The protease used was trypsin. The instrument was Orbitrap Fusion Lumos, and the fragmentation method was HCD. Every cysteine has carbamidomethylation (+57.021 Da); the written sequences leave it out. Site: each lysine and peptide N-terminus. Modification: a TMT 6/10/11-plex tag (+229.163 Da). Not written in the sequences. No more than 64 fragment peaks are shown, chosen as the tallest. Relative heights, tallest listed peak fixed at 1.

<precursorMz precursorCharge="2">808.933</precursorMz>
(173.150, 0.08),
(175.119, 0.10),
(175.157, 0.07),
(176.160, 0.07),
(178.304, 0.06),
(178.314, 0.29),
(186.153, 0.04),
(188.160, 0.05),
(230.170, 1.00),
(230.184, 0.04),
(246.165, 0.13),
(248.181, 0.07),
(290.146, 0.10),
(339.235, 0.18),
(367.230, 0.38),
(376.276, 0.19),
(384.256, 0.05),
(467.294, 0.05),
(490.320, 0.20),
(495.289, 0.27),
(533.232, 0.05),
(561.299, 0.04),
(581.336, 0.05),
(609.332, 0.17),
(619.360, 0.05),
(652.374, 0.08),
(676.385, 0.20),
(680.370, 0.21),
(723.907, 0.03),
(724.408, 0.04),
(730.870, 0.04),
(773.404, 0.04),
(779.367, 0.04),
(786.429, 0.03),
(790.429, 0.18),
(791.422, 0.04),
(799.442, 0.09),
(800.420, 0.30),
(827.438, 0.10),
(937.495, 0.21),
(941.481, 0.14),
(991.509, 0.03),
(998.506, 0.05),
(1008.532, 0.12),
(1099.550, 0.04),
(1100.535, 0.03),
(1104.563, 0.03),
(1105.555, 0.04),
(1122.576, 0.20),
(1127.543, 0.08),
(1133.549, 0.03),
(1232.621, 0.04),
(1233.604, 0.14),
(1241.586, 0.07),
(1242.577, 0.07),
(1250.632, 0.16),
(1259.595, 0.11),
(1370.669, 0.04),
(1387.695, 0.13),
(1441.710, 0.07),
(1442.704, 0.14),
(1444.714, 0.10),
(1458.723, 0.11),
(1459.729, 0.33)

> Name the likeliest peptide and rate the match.
HQNAFNGENK [99%]

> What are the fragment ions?
230.170: whole tag, 339.235: a1, 367.230: b1, 376.276: y1, 467.294: a2, 490.320: y2, 495.289: b2, 581.336: a3, 609.332: b3, 619.360: y3, 652.374: a4, 676.385: y4, 680.370: b4, 773.404: y5-NH3, 790.429: y5, 799.442: a5, 800.420: precursor-NH3^2, 827.438: b5, 937.495: y6, 941.481: b6, 991.509: y7-NH3, 998.506: b7, 1008.532: y7, 1099.550: a8, 1104.563: y8-H2O, 1105.555: y8-NH3, 1122.576: y8, 1127.543: b8, 1232.621: y9-H2O, 1233.604: y9-NH3, 1241.586: b9, 1250.632: y9

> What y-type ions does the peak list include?
y1, y2, y3, y4, y5, y6, y7, y8 and y9.